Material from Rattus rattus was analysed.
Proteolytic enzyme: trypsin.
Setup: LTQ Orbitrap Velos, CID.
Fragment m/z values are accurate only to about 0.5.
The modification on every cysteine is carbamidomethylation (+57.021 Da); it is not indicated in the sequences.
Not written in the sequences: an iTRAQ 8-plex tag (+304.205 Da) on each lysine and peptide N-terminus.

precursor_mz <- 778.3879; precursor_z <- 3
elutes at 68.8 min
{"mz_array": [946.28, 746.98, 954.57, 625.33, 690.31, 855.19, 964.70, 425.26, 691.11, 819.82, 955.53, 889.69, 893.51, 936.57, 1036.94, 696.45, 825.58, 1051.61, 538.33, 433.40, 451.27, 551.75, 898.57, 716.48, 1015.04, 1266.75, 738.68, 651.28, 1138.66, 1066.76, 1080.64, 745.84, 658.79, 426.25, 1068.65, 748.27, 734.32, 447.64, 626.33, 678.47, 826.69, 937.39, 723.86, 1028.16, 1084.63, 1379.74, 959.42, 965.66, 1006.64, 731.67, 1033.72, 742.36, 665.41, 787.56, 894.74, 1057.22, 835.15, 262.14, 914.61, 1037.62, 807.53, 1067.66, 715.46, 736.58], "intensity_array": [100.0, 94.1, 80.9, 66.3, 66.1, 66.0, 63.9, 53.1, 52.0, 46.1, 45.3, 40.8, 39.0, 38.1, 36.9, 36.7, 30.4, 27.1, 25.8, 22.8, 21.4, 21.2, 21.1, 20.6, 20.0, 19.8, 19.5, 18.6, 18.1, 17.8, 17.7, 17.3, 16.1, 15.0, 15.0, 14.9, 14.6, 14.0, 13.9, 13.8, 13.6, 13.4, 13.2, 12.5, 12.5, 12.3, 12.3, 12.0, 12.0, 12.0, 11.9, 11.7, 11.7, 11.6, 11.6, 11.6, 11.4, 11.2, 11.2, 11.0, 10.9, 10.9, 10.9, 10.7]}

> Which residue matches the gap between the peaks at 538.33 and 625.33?
Taking the difference yields 87.00, in agreement with serine (S), residue mass 87.03.

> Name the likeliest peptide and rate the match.
QW(+31.99)LEASSQLEEASIYSR
Reliability: fairly confident, 90%
Runners-up: none in contention

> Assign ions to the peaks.
b14-H2O++ 946.28
y8 954.57
y5 625.33
b9++ 690.31
b12++ 855.19
b5 964.70
y3 425.26
b11++ 819.82
y8 iso1 955.53
b13-H2O++ 889.69
b4 893.51
b15++ 1036.94
y6 696.45
y7 825.58
b6 1051.61
y4 538.33
b1 433.40
b13++ 898.57
b8 1266.75
b2 651.28
b7 1138.66
y3 iso1 426.25
y5 iso1 626.33
y6-H2O 678.47
y7 iso1 826.69
b9 1379.74
b5 iso1 965.66
y2 262.14
y7-H2O 807.53
a3 736.58